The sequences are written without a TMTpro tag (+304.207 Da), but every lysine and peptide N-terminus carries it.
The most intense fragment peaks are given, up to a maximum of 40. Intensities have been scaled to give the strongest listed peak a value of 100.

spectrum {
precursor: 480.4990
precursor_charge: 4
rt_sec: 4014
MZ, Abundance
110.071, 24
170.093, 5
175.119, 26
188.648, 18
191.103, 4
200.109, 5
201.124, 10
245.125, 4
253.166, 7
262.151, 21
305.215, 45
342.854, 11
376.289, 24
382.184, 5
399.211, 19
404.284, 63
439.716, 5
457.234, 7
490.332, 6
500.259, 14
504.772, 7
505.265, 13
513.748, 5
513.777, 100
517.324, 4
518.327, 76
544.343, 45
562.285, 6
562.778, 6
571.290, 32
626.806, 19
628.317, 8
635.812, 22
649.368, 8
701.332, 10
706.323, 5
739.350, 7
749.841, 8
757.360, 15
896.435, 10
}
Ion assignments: 175.119 -> y1; 262.151 -> y2; 399.211 -> y3; 200.109 -> y3++; 500.259 -> y4; 628.317 -> y5; 757.360 -> y6; 457.234 -> y7++; 513.777 -> y8++; 342.854 -> y8+++; 571.290 -> y9++; 635.812 -> y10++; 701.332 -> y11++; 404.284 -> b1; 518.327 -> b2; 649.368 -> b3; 245.125 -> y2-NH3; 382.184 -> y3-NH3; 191.103 -> y3-H2O++; 739.350 -> y6-H2O; 896.435 -> y7-NH3; 504.772 -> y8-H2O++; 505.265 -> y8-NH3++; 562.285 -> y9-H2O++; 562.778 -> y9-NH3++; 626.806 -> y10-H2O++; 749.841 -> y12-NH3++; 376.289 -> a1; 490.332 -> a2; 110.071 -> imm(H); 305.215 -> whole tag
First choice: VNMEDLREQTHSR
Probability: 0.99
Could also be: none
Mass error: +0.9 ppm | Backbone bonds with an ion: 12 of 12 | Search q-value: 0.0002 | Precursor neutral mass: 1917.967 Da

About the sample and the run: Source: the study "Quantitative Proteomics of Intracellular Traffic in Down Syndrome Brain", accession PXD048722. Sampled organism(s): Mus musculus. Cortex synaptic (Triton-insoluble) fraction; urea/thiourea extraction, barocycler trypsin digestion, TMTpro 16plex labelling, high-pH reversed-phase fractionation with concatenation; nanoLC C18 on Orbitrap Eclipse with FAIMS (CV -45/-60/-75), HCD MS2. Sample details: strain: Ts65Dn x B6C3F1 offspring; material: cerebral cortex synaptic fraction; extract: Triton-insoluble synaptic fraction. The enzyme used for digestion was trypsin.